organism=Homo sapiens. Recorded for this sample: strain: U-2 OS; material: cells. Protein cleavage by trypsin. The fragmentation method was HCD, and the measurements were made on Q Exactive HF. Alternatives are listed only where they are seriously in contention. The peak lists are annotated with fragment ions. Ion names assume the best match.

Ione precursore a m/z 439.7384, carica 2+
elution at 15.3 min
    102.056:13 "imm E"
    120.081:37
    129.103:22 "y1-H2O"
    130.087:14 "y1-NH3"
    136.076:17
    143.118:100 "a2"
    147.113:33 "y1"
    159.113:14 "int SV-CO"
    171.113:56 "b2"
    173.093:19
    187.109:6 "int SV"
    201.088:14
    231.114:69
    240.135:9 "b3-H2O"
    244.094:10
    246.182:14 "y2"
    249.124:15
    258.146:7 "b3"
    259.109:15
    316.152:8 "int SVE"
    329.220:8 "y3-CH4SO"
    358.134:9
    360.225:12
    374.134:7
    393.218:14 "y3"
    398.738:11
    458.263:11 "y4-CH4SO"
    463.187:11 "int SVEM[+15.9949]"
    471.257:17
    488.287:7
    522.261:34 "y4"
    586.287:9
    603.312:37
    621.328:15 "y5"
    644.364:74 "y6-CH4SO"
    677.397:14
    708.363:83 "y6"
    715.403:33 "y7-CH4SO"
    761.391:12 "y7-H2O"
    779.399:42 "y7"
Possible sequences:
1) VASVEM[+15.9949]VK (0.99)
Modifications: oxidation on M6
Molecular formula: C37H67N9O13S
Theoretical neutral mass: 877.4579 Da
Bond coverage: 7 of 7
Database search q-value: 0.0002
Taxon: Homo sapiens
Precursor neutral mass: 877.462 Da